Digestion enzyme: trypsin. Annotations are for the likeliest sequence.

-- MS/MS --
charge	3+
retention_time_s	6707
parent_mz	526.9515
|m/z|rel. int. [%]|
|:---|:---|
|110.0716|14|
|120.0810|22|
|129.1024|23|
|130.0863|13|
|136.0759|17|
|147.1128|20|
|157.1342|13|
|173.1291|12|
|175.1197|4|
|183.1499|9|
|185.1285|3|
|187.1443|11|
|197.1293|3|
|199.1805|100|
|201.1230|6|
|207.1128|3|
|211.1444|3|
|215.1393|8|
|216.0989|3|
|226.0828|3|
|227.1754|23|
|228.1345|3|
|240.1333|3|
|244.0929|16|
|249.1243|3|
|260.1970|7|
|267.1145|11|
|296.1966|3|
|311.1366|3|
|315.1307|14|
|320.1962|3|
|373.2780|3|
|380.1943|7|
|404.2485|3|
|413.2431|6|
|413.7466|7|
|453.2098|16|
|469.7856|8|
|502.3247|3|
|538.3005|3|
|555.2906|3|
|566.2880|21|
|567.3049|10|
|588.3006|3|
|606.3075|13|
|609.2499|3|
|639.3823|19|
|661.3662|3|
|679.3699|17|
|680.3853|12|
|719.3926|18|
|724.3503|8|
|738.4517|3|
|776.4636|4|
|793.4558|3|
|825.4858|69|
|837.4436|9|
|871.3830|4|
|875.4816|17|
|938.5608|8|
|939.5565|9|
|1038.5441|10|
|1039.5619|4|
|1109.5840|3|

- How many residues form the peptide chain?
  Number of residues: 14.

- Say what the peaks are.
  y1: 147.1128
y3: 404.2485
y5: 606.3075
y6: 719.3926
y8: 875.4816
y9: 1038.5441
y10: 1109.5840
y10++: 555.2906
b2: 227.1754
y1-H2O: 129.1024
y1-NH3: 130.0863
y5-H2O: 588.3006
a2: 199.1805
NEA internal: 315.1307
Y immonium: 136.0759

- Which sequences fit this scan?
  1. LINEAYGVLSDEKK, probability 99%
Likely interfering peptide: IISVHELIK, charge 2, m/z 526.33; its peaks: y2 260.1970, y3 373.2780, y4 502.3247, y5 639.3823, y6 738.4517, y7 825.4858, y8 938.5608